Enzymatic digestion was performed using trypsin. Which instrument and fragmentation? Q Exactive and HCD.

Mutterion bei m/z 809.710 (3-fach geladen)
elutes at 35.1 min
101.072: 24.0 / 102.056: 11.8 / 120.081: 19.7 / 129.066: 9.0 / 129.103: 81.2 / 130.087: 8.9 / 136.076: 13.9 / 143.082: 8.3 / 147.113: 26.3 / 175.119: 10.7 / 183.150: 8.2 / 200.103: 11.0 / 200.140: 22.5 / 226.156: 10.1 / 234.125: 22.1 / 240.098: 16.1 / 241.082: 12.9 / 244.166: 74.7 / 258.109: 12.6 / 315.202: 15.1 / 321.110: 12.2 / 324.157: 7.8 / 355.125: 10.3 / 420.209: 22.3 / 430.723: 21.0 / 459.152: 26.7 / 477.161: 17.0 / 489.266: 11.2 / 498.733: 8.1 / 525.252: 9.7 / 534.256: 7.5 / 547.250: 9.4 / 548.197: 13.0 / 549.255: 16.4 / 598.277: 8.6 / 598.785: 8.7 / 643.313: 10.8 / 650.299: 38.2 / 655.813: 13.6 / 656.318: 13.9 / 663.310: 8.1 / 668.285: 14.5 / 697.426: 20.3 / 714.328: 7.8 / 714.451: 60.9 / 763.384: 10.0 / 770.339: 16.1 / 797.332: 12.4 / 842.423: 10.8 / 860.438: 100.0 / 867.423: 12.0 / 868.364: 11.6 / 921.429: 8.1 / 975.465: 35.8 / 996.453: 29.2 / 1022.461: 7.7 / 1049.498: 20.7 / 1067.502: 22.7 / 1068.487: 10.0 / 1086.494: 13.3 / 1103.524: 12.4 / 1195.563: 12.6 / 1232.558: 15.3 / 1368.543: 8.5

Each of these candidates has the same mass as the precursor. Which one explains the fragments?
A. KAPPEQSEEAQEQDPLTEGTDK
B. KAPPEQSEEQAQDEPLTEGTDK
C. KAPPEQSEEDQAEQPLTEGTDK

Answer: A
b and y ion matches: 17 for A, 14 for B and 11 for C.

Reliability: 99%
Fragment matches: 101.07 = immonium Q; 102.06 = immonium E; 129.10 = y1-H2O; 130.09 = y1-NH3; 147.11 = y1; 200.10 = int(AQ); 200.14 = b2; 240.10 = int(EQ-H2O); 258.11 = int(EQ); 324.16 = int(PPE); 420.21 = y4; 430.72 = y8++; 498.73 = b9++; 525.25 = b10-H2O++; 534.26 = b10++; 549.26 = y5; 598.28 = b11++; 650.30 = y6; 668.29 = int(PPEQSE); 763.38 = y7; 842.42 = y8-H2O; 860.44 = y8; 867.42 = b8; 975.47 = y9; 1049.50 = b10-H2O; 1067.50 = b10; 1086.49 = y10-NH3; 1103.52 = y10; 1195.56 = b11; 1232.56 = y11